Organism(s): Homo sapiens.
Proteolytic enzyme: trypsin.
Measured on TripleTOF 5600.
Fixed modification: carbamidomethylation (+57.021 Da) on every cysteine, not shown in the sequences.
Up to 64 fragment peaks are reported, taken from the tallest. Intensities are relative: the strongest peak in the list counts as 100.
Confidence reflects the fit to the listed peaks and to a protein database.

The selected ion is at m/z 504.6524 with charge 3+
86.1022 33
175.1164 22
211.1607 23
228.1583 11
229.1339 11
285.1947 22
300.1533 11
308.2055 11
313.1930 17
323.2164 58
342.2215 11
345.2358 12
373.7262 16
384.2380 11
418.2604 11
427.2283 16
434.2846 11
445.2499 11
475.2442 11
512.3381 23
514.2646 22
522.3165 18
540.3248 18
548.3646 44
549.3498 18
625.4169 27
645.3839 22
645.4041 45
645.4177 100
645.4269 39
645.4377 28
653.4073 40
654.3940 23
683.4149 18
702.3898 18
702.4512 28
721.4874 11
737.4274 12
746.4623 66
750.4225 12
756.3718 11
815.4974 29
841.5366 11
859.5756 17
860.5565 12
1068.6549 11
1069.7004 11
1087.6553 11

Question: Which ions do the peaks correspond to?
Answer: 175.1164 = y1+, 548.3646 = y4+, 645.4041 = y5+, 323.2164 = y5++, 746.4623 = y6+, 373.7262 = y6++, 313.1930 = b4+, 540.3248 = b7+, 653.4073 = b8+, 841.5366 = y7-H2O+, 1068.6549 = y10-H2O+, 522.3165 = b7-H2O+, 285.1947 = a4+

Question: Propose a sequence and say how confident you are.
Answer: IAGALGGLLTPLFLR
Confidence: confident
Also possible: -

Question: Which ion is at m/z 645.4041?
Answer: The identity of the m/z 645.4041 peak is y5+: the last 5 residues (PLFLR), charge 1+.

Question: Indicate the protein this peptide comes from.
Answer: Transmembrane protein 161A (TMEM161A, Q9NX61), residues 434 to 448.

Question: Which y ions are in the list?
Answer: y1, y4, y5 and y6.